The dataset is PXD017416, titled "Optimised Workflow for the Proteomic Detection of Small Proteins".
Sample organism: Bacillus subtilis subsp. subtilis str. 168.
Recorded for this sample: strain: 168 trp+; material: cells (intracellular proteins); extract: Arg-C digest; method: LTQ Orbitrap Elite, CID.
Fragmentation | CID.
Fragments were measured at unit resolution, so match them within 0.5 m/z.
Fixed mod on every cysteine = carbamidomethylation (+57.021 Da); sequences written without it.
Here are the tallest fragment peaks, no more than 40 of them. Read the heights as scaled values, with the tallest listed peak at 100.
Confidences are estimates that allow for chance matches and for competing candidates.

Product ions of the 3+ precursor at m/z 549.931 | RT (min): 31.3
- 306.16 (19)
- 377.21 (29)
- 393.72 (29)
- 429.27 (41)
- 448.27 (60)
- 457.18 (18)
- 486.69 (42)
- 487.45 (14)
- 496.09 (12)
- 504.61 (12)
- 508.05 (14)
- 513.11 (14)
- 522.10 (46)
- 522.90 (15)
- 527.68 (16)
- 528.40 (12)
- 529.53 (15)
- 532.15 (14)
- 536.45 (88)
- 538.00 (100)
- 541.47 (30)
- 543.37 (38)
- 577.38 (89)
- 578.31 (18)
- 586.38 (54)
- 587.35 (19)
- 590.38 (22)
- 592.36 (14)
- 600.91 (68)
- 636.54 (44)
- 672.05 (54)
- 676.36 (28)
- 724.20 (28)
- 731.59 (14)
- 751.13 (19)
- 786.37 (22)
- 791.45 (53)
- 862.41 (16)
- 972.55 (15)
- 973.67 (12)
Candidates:
  KM[+15.9949]PDLNAADVEAAMR, very high
PTMs: oxidation on M2
Molecular formula: C67H114N20O24S2
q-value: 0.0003
Protein match: Large ribosomal subunit protein uL11 (rplK, Q06796)
Protein's organism: Bacillus subtilis
Measured neutral mass: 1646.771 Da
Fragment annotation: y5 at 577.38 | b10 2+ at 536.45 | b11 2+ at 600.91 | y4 at 448.27 | b13 2+ at 672.05 | y7 at 791.45 | b12 2+ at 636.54 | b9 2+ at 486.69 | b8 2+ at 429.27 | b7 2+ at 393.72 | y3 at 377.21 | y6 at 676.36 | b7 at 786.37 | y2 at 306.16 | y5 isotope at 578.31 | y8 at 862.41 | b9 at 972.55 | b9 isotope at 973.67